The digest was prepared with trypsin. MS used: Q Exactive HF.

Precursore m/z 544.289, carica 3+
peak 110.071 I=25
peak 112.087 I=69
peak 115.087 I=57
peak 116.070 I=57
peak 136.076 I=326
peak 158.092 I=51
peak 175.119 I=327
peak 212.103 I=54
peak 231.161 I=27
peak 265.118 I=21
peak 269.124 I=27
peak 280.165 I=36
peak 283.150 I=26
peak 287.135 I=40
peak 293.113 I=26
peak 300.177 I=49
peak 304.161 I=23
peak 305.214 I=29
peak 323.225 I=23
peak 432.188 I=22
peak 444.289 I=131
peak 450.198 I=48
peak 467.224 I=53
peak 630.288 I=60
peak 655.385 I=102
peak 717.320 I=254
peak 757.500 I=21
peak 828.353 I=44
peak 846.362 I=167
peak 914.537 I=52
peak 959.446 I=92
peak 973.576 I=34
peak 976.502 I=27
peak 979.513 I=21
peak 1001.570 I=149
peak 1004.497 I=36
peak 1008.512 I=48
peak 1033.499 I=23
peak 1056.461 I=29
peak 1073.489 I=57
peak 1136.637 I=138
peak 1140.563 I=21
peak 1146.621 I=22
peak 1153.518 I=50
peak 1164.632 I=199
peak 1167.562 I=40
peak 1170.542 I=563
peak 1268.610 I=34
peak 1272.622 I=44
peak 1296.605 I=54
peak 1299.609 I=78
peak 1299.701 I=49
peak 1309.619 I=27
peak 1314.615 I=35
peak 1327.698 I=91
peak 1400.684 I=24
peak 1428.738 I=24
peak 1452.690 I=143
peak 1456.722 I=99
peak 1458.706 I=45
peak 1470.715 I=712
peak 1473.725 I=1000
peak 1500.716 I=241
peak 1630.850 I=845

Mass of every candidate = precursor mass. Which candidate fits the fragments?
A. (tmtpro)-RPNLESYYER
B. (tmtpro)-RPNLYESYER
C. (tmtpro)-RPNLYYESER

It's A: (tmtpro)-RPNLESYYER.

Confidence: 99%
Identified fragments: 112.087: imm. R-NH3; 136.076: imm. Y; 158.092: y1-NH3; 175.119: y1; 231.161: b1^2+; 287.135: y2-NH3; 304.161: y2; 305.214: intact tag; 450.198: y3-NH3; 467.224: y3; 630.288: y4; 655.385: b3-NH3; 717.320: y5; 828.353: y6-H2O; 846.362: y6; 914.537: b5; 959.446: y7; 973.576: a6; 1001.570: b6; 1056.461: y8-NH3; 1073.489: y8; 1136.637: a7; 1146.621: b7-H2O; 1153.518: y9-NH3; 1164.632: b7; 1170.542: y9; 1299.701: a8; 1327.698: b8; 1630.850: parent